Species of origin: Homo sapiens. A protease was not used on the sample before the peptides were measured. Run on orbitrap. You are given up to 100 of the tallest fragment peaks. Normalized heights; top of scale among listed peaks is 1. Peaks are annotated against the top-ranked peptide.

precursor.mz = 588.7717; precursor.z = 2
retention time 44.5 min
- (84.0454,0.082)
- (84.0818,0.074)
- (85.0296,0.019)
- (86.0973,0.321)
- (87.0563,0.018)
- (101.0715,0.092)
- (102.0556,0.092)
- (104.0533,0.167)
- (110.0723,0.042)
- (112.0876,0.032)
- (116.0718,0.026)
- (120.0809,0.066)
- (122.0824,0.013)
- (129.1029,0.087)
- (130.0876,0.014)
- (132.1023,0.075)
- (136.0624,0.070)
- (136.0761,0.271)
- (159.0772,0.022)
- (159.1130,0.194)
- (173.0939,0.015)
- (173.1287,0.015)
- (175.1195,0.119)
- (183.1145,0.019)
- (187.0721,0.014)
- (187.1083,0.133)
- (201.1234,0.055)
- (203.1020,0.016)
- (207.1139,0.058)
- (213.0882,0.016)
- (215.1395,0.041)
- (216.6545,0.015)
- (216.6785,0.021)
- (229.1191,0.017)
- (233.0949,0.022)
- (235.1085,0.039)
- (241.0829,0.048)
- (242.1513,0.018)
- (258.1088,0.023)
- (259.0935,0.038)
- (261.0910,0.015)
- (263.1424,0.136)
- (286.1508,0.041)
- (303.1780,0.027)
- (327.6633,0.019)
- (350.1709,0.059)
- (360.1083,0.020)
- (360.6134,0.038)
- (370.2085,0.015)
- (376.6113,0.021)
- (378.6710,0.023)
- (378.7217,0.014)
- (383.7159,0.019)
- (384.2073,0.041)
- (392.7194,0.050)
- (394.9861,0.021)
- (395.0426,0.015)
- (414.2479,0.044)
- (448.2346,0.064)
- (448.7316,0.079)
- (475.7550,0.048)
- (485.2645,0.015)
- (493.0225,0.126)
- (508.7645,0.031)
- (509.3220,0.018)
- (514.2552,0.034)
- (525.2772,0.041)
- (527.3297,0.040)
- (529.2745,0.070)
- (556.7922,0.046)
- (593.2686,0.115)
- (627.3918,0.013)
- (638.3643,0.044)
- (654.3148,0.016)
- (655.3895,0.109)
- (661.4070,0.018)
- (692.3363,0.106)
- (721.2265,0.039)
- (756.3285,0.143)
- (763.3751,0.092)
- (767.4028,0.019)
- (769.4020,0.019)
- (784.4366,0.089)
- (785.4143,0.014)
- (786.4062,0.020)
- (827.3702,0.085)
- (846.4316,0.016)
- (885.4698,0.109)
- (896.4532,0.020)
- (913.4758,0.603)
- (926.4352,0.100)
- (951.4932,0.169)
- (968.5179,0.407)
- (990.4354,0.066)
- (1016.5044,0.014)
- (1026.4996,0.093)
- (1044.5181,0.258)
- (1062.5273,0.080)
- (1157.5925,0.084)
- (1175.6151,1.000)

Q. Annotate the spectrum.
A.
m/z 175.12: y1 +R
m/z 593.27: y5
m/z 756.33: y6 +Y
m/z 378.67: y6^2+
m/z 827.37: y7 +A
m/z 990.44: y8 +Y
m/z 187.11: b2 +SV
m/z 350.17: b3 +Y
m/z 529.27: y5-CH4SO
m/z 692.34: y6-CH4SO
m/z 763.38: y7-CH4SO
m/z 926.44: y8-CH4SO
m/z 159.11: a2
m/z 104.05: M immonium
m/z 112.09: R-NH3 immonium
m/z 136.08: Y immonium

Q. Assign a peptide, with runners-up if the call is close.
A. SVYAYGVM(+15.99)DR 98%

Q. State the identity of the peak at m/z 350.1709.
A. The peak at m/z 350.1709 is b3: the first 3 residues (SVY), charge 1+.